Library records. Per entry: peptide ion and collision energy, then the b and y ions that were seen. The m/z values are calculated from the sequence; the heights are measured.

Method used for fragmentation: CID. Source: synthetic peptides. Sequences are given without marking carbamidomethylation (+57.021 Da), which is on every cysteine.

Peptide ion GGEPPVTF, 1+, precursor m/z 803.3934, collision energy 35
(244.093 : 2) b3
(267.134 : 20) y2
(341.146 : 61) b4
(366.202 : 3) y3
(438.198 : 12) b5
(463.255 : 100) y4
(537.267 : 53) b6
(638.314 : 71) b7

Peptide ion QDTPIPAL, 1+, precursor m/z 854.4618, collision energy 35
(244.093 : 1) b2
(300.192 : 35) y3
(345.140 : 9) b3
(413.276 : 4) y4
(442.193 : 2) b4
(510.329 : 60) y5
(555.277 : 100) b5
(611.376 : 7) y6
(652.330 : 3) b6
(723.367 : 40) b7

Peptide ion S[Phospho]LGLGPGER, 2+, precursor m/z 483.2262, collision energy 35
(175.119 : 2) y1
(281.090 : 13) b2
(304.162 : 2) y2
(314.674 : 1) y6(2+)
(338.111 : 18) b3
(343.185 : 2) y7(2+)
(361.183 : 1) y3
(399.727 : 1) y8(2+)
(451.195 : 47) b4
(458.236 : 22) y4
(508.217 : 6) b5
(515.257 : 100) y5
(628.341 : 12) y6
(685.363 : 32) y7
(791.333 : 3) b8

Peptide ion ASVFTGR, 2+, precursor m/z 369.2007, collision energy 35
(159.076 : 18) b2
(175.119 : 13) y1
(232.140 : 8) y2
(240.632 : 46) y4(2+)
(258.145 : 12) b3
(290.166 : 49) y5(2+)
(333.188 : 27) y3
(405.213 : 11) b4
(480.257 : 100) y4
(506.261 : 3) b5
(563.282 : 2) b6
(579.325 : 50) y5
(666.357 : 3) y6